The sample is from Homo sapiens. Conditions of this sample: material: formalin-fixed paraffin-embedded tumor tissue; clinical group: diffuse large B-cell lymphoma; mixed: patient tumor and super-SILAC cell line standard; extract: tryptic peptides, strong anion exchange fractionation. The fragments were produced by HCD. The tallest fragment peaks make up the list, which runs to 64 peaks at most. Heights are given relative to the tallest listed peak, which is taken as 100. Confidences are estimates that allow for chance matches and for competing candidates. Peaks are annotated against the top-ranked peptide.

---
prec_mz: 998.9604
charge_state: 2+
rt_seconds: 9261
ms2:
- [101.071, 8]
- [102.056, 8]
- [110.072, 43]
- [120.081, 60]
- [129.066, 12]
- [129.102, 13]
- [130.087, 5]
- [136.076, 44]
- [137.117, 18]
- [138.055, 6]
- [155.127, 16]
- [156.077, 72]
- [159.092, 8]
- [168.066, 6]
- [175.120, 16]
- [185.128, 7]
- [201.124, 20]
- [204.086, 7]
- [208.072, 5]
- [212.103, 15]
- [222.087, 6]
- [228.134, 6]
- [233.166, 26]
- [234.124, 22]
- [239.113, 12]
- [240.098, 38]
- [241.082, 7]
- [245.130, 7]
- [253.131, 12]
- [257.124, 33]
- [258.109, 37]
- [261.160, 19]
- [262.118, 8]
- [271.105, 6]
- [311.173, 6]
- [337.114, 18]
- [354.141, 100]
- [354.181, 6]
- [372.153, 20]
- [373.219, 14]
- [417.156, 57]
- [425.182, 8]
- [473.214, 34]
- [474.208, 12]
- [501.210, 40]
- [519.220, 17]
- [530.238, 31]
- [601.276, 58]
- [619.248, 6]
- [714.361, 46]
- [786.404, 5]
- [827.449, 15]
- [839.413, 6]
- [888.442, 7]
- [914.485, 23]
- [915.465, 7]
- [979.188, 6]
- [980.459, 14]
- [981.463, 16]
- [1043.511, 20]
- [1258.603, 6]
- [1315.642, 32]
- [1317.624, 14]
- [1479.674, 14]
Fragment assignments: b3-H2O 354.141; y1 156.077; imm F 120.081; y5 601.276; y3 417.156; y6 714.361; imm Y 136.076; imm H 110.072; b4-H2O 501.210; b2-H2O 240.098; b2 258.109; y2 257.124; y12 1315.642; y4 530.238; y8 914.485; internal NF-CO 234.124; b3 372.153; internal SI 201.124; y9 1043.511; b4 519.220; y7 827.449; y2-H2O 239.113; internal NF 262.118; a1 102.056; imm Q 101.071; internal NFY 425.182; internal IA 185.128; b2-NH3 241.082; y11 1258.603
Peptide candidates:
- EQNFYGSQESIIALC(cam)TH, probability 99%
Modified residues: carbamidomethylation on C15
Molecular formula: C86H129N23O30S
Monoisotopic mass: 1995.8996 Da
Error: +3.3 ppm
Explained intensity: 69%
From protein: Damage-control phosphatase ARMT1 (ARMT1, Q9H993)
Observed mass: 1995.906 Da
Order not fixed by the main ion series: E1-Q2, S7-Q8